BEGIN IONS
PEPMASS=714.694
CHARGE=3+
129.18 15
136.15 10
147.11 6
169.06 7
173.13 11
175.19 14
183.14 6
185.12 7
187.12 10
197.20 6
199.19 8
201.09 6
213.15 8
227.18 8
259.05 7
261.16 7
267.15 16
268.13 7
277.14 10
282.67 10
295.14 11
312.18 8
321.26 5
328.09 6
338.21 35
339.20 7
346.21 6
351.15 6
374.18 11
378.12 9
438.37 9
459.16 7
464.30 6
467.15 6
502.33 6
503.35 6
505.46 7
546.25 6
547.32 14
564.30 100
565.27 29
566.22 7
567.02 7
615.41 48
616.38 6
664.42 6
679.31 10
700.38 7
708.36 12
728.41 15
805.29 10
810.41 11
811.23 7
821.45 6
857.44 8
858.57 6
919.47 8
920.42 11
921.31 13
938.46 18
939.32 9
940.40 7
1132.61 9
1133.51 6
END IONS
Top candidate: KLLM(ox)LIEM(ox)SLQMDPEYR
Probability: 99%
Modifications: oxidation on M4 and oxidation on M8 | Matched intensity: 53% | Cleavages seen: 11 of 16 | From protein: Vesicle-fusing ATPase (Nsf, P46460) | Position in protein: 709-725 | Taxon: Mus musculus | Order not shown by the fragments: K1-M4, M8-L10
Fragment annotation:
564.30,y4+
615.41,b5+
338.21,y2+
565.27,y4+ iso1
938.46,y7+
728.41,b6+
547.32,y4-NH3+
175.19,y1+
921.31,y7-NH3+
920.42,y7-H2O+
810.41,y6+
282.67,y4++
679.31,y5+
136.15,imm(Y)
939.32,y7+ iso1
857.44,b7+
811.23,y6+ iso1
467.15,y3+
502.33,b4+
616.38,b5+ iso1
321.26,y2-NH3+

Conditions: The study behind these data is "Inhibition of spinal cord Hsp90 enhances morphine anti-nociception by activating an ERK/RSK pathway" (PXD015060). Material from Mus musculus was analysed. Spinal cord lysates (100 µg) separated by 10% SDS-PAGE, Coomassie stained, each lane cut into six slices, in-gel trypsin digestion, C18 desalting; LC-MS/MS on Orbitrap Fusion Lumos. Recorded for this sample: material: spinal cord lysate; extract: SDS-PAGE gel slice, in-gel trypsin digest. Acquisition instrument: Orbitrap Fusion Lumos. Low-resolution MS/MS; allow 0.5 m/z on fragment masses.